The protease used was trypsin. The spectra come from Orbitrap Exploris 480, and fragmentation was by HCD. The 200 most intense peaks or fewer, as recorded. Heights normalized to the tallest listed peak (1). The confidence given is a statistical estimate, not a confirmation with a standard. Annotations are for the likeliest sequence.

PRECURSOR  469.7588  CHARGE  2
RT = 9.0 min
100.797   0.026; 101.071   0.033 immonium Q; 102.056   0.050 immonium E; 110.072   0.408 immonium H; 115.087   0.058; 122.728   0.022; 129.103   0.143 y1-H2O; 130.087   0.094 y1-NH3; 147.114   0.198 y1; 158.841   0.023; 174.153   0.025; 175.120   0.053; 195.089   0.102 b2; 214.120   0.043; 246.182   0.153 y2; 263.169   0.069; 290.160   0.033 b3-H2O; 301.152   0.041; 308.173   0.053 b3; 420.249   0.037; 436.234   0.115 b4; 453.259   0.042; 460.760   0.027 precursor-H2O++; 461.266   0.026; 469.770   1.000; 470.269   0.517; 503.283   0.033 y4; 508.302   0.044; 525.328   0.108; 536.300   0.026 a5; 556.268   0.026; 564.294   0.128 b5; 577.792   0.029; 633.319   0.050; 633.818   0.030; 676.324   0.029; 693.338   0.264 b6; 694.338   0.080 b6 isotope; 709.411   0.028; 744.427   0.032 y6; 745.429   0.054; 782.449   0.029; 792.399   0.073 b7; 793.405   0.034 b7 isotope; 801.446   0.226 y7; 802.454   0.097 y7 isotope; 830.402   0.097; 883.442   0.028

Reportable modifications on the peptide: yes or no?
No reportable modification.

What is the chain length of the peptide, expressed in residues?
It has 8 residues.

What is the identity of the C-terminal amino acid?
Residue: lysine (K).

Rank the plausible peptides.
HGLQQEVK
Assignment confidence: confident, 99%